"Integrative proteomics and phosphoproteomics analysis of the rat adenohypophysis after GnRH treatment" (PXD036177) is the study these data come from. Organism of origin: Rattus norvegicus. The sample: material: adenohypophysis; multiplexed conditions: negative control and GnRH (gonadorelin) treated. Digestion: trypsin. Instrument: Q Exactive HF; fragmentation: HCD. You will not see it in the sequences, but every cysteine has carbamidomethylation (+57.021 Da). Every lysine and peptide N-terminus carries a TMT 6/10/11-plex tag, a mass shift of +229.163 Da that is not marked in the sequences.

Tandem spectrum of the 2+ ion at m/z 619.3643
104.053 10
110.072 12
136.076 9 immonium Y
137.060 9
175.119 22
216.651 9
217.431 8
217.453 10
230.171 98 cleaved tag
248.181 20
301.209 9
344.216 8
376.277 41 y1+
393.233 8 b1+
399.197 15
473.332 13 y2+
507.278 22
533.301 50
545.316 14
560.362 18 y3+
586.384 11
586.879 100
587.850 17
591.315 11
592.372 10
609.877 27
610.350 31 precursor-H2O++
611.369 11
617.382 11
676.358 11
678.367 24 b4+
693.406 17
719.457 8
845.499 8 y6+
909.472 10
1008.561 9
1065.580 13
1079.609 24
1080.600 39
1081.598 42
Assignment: YGLDSPK
How sure: 0.70
Other possibilities: YSPTSPK 0.25
Another sequence also explains some of the peaks.